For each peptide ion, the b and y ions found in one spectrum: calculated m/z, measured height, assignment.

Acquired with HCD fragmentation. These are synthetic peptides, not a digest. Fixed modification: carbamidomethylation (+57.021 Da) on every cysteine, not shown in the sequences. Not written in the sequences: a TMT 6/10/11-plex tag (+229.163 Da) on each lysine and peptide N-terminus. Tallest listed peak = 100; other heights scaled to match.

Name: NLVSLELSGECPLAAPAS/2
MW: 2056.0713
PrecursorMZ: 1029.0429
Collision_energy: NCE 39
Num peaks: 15
177.087 7 y2
274.140 71 y3
344.213 16 b1
345.177 15 y4
457.297 36 b2
556.366 56 b3
643.398 40 b4
756.482 31 b5
885.524 100 b6
998.608 49 b7
1085.640 21 b8
1142.662 7 b9
1271.704 31 b10
1414.688 2 y14
1431.735 17 b11

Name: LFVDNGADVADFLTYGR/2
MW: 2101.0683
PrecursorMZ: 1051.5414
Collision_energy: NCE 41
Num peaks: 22
175.119 32 y1
232.140 11 y2
343.254 100 b1
395.204 15 y3
490.323 70 b2
496.251 12 y4
589.391 23 b3
609.336 7 y5
704.418 35 b4
756.404 83 y6
818.461 8 b5
871.431 4 y7
875.482 9 b6
942.468 6 y8
946.520 5 b7
1041.536 24 y9
1061.547 22 b8
1160.615 3 b9
1227.600 2 y11
1284.622 3 y12
1346.679 5 b11
1398.665 8 y13

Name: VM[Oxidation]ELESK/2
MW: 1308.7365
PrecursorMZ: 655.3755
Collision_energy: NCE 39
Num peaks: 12
329.239 100 b1
353.221 6 y4²⁺
376.276 76 y1
463.308 94 y2
476.274 10 b2
592.350 49 y3
605.317 23 b3
705.434 52 y4
718.401 8 b4
834.477 29 y5
847.443 10 b5
981.512 8 y6